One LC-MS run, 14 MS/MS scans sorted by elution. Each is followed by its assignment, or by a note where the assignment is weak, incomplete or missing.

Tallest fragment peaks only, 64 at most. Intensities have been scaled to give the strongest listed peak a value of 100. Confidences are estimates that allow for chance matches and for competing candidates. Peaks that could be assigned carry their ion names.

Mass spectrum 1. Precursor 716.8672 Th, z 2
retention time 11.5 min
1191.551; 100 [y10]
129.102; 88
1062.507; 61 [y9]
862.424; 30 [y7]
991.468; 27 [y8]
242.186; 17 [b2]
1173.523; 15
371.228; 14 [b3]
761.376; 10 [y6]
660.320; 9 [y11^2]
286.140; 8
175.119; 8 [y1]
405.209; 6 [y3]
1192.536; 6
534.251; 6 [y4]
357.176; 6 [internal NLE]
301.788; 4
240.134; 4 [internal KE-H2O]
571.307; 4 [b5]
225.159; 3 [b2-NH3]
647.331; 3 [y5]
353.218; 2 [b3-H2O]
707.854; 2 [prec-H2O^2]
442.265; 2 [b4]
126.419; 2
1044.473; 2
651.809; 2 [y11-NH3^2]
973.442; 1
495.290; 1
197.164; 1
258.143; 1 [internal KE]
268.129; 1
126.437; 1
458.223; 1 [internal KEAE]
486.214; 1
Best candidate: LKEAETNLETER, almost certain, 99%
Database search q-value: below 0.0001; Neutral mass: 1431.720 Da

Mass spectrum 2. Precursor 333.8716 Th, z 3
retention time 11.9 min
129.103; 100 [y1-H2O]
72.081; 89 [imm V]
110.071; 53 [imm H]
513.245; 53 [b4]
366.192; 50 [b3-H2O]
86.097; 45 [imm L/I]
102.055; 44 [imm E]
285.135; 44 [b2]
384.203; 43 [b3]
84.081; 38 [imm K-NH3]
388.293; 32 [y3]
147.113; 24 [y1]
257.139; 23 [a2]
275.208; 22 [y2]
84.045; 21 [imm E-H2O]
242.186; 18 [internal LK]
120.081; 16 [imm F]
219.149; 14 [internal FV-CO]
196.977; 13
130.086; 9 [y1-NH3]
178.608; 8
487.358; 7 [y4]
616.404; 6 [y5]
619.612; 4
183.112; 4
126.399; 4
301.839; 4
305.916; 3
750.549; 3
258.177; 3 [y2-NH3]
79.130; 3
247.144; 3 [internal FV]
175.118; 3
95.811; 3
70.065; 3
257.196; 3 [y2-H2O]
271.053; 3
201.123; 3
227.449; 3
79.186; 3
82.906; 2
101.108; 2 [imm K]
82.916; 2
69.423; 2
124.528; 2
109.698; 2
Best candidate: HFVEVLKK, almost certain, 99%
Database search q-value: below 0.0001; Neutral mass: 998.593 Da

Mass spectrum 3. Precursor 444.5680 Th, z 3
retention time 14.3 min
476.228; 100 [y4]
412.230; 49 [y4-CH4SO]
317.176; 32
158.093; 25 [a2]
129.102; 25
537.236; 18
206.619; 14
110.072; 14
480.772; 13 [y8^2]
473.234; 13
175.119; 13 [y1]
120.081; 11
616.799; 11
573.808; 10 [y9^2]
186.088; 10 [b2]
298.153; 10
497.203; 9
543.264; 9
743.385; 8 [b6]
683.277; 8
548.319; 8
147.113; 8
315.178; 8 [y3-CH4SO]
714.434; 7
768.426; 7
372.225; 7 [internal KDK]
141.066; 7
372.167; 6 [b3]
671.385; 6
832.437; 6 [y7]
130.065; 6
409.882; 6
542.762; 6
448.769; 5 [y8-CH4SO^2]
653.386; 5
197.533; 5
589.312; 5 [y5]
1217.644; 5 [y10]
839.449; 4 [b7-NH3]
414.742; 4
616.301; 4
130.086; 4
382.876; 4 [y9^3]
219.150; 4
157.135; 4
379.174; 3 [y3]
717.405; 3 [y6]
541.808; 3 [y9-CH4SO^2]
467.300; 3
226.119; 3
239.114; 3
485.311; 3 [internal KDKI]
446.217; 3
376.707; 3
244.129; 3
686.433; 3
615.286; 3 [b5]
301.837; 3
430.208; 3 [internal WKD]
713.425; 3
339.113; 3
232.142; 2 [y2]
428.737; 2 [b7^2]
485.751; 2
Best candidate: NAWKDKIPM[Oxidation]GR, almost certain, 99%
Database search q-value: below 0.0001; Neutral mass: 1330.682 Da

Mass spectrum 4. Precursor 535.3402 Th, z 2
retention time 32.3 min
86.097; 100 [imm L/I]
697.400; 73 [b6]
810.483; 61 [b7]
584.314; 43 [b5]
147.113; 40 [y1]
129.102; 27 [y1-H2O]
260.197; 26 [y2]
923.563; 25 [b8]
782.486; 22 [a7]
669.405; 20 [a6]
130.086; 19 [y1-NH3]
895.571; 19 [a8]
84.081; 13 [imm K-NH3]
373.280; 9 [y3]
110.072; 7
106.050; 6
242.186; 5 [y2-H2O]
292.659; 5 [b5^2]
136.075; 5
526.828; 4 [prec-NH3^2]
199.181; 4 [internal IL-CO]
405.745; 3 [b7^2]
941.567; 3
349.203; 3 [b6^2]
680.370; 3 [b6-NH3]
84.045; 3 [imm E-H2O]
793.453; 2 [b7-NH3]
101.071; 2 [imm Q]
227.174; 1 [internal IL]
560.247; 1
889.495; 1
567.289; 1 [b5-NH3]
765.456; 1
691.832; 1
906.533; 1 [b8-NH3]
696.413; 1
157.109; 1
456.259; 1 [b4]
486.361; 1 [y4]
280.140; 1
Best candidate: RELGQILLK, almost certain, 99%
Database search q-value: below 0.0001; Neutral mass: 1068.666 Da

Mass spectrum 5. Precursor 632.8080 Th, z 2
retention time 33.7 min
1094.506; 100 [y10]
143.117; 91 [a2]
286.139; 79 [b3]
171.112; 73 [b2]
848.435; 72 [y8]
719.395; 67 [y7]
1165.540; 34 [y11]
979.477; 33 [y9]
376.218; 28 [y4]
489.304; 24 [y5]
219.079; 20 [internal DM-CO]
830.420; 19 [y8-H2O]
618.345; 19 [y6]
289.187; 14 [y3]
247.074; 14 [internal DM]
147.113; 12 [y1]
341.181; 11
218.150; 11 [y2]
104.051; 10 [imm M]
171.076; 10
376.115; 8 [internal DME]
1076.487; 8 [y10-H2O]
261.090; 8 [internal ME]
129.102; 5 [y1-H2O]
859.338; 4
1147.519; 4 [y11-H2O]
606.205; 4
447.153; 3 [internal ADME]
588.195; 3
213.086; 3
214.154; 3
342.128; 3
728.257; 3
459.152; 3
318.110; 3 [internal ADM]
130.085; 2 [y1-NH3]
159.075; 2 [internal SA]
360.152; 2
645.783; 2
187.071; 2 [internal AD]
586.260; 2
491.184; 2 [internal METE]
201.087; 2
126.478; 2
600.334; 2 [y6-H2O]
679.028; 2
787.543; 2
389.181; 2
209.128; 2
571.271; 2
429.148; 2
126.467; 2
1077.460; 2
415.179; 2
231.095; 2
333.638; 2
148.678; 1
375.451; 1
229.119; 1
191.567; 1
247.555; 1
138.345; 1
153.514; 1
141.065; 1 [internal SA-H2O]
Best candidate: VADMETELSAAK, almost certain, 99%
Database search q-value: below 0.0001; Neutral mass: 1263.601 Da

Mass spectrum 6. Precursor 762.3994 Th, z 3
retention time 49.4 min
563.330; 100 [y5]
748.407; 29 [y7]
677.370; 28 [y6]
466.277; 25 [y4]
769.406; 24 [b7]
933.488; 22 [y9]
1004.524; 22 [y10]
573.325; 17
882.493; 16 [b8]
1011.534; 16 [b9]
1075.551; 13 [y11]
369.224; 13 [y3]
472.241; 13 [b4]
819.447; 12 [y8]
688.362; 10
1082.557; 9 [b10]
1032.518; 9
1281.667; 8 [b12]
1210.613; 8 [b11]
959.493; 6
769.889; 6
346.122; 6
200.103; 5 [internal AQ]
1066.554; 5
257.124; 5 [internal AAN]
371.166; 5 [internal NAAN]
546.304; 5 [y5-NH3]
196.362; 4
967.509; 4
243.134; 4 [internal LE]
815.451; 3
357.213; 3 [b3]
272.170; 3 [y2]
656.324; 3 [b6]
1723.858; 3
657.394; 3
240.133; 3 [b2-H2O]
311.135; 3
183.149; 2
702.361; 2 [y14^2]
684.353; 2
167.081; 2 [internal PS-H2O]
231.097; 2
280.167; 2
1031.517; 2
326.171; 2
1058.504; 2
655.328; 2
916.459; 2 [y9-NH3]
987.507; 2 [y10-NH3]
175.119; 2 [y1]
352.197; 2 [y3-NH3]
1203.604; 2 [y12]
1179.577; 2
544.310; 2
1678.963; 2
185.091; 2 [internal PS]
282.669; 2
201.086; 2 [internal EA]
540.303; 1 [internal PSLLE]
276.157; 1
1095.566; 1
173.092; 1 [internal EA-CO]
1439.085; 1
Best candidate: KEVDPSLLEAQAANAANPPPPR, almost certain, 99%
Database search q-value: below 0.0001; Neutral mass: 2284.176 Da

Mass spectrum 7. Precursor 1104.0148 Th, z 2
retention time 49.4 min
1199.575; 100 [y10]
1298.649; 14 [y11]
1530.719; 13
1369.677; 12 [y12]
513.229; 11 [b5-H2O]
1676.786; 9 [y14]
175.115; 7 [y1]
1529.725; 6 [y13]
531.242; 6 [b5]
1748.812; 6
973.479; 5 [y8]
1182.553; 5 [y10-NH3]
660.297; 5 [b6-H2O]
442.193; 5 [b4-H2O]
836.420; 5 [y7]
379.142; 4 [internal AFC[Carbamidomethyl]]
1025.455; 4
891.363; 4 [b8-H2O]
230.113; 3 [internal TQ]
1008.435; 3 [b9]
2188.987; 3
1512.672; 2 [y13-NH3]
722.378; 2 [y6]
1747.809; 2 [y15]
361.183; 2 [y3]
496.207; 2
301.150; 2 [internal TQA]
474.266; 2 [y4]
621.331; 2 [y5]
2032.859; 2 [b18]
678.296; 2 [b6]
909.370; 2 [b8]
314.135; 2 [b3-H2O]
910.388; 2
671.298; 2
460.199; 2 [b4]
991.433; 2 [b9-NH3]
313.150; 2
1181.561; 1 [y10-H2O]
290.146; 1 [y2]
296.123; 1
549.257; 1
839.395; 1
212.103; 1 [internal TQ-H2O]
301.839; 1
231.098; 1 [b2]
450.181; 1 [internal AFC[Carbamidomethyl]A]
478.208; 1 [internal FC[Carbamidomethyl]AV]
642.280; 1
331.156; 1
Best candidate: ETTQAFC[Carbamidomethyl]AVPEHNTFLADR, almost certain, 99%
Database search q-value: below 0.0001; Neutral mass: 2206.015 Da

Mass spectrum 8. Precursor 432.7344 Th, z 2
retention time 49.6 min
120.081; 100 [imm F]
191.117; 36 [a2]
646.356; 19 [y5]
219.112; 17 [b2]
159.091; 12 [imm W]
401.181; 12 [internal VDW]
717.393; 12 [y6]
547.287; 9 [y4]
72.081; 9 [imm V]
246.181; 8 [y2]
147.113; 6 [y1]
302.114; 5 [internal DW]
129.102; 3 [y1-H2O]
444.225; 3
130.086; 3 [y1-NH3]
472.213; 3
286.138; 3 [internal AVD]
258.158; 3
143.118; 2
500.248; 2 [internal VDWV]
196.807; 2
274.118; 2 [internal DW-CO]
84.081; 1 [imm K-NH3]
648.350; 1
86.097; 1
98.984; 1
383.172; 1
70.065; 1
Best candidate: FAVDWVK, almost certain, 99%
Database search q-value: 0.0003; Neutral mass: 863.454 Da

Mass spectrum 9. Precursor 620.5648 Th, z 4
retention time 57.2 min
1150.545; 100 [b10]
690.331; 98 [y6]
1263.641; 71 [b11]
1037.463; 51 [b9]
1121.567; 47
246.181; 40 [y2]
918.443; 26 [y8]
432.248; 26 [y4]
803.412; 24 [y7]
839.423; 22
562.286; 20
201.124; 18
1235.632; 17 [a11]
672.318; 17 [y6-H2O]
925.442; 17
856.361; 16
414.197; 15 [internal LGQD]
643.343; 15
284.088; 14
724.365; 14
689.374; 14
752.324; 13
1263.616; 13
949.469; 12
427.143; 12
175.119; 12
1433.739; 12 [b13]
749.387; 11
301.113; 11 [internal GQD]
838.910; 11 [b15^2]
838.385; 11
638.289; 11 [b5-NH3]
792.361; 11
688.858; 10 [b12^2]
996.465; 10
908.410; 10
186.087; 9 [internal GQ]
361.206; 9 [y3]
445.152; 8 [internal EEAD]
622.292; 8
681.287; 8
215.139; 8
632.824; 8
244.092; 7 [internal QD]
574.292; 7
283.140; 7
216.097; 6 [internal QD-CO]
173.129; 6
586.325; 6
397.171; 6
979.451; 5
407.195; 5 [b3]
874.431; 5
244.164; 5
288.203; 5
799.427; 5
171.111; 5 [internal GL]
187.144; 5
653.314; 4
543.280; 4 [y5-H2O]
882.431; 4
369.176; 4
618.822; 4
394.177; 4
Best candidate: KYDFTSTHGLILGQDIEEADVK, almost certain, 99%
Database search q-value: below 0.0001; Neutral mass: 2478.230 Da

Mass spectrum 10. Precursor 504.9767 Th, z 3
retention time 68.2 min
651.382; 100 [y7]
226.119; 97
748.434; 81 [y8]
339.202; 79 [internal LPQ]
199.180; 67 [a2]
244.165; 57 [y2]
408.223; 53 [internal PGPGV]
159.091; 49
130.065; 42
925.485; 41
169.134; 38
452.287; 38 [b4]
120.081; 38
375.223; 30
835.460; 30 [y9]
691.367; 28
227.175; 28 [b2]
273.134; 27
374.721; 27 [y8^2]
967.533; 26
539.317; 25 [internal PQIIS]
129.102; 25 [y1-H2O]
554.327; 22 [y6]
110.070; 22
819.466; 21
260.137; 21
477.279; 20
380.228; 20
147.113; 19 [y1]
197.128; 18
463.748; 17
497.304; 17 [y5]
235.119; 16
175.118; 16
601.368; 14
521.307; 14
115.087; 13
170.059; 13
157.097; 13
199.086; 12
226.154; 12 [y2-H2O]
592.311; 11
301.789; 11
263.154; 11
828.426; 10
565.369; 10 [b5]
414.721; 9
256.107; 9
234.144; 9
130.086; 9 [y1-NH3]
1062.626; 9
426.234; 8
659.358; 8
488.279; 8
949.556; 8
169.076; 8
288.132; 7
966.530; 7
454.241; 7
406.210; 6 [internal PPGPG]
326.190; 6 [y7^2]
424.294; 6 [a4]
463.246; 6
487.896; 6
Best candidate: LLPQIISPPGPGVPK, almost certain, 99%
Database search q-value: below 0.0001; Neutral mass: 1511.908 Da

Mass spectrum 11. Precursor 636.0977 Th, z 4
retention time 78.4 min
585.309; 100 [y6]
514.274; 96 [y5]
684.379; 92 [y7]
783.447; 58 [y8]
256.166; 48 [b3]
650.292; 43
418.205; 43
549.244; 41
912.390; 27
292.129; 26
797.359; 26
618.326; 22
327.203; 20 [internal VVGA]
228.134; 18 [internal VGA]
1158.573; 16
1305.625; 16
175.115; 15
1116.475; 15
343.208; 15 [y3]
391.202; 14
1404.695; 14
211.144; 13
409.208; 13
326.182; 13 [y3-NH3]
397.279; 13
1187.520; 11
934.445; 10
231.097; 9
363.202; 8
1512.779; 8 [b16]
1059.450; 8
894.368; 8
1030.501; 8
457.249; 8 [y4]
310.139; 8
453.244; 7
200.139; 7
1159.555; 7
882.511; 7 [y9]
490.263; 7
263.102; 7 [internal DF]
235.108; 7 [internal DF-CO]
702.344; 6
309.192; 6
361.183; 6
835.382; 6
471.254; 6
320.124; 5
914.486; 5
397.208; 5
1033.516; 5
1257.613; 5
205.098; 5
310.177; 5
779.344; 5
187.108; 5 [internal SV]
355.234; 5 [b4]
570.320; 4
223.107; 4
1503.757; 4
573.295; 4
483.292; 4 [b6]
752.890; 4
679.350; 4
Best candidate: GVVVGAGSVVTKDVEDFVVVAGNPAR, highly likely, 90%
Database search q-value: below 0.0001; Neutral mass: 2540.362 Da

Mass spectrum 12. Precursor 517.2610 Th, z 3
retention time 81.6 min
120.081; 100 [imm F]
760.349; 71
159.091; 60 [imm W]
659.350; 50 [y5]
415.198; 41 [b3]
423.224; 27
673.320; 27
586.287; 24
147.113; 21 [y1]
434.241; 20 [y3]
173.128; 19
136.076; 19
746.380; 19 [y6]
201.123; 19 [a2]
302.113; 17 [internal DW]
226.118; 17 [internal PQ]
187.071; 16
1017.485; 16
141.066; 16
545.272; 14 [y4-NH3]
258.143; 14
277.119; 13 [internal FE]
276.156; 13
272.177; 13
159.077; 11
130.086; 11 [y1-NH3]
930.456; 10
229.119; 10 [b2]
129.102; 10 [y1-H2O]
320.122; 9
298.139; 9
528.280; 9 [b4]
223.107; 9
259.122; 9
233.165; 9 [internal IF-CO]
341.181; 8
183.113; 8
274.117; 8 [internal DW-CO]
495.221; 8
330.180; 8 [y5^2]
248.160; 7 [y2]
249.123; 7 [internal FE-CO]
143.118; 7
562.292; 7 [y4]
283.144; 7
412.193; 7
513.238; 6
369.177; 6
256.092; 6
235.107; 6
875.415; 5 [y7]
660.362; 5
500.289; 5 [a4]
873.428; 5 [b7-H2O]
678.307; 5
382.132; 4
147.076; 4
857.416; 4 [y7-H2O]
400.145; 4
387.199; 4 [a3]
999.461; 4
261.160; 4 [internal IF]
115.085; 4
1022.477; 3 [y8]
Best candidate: LDWIFESPQWTK, almost certain, 99%
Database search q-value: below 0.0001; Neutral mass: 1548.761 Da

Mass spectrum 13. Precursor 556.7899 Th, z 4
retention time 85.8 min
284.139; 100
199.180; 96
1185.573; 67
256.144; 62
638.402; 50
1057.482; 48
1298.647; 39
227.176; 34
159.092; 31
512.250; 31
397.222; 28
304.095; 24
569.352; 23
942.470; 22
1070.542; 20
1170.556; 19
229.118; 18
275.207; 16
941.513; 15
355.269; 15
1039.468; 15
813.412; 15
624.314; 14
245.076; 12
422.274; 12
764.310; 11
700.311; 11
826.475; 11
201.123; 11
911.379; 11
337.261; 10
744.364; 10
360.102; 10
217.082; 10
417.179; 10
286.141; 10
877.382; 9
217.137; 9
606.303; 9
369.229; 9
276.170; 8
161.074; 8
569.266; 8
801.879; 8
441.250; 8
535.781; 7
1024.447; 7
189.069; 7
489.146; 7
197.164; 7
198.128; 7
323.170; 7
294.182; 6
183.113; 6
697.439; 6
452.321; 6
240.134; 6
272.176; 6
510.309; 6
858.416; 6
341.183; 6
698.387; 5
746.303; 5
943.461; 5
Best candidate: unassigned
Neutral mass: 2223.130 Da

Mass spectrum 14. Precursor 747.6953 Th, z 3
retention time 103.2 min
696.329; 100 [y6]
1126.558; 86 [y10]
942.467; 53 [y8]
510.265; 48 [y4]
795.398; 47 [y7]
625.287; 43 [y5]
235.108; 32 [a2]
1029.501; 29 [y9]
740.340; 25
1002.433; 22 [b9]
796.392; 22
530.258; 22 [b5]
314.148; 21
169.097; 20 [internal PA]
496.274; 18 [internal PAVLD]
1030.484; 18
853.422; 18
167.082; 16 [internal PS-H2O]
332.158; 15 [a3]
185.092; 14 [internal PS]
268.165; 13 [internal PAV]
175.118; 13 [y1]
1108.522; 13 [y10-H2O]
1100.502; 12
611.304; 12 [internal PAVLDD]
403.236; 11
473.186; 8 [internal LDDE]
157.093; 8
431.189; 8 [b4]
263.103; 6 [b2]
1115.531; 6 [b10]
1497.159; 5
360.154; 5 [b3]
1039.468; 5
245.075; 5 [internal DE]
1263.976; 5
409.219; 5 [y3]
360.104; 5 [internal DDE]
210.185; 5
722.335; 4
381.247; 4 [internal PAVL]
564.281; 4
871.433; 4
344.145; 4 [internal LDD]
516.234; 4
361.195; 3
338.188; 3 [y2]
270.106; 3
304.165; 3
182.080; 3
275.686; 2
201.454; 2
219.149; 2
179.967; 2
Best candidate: DFPAVLDDEIPSFVADTAYR, almost certain, 99%
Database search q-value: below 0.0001; Neutral mass: 2240.064 Da

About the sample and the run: Taxonomy: Sordaria macrospora. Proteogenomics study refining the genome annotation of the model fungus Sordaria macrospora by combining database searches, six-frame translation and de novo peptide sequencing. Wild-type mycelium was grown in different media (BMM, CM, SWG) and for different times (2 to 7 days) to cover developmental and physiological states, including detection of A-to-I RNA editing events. Conditions of this sample: strain: R19027 (wild type); genotype: wild type; genome: PRJNA391581; material: mycelium; time: 7 days; medium: BMM liquid medium; method: trypsin digestion, pH 8. Proteolytic enzyme: trypsin.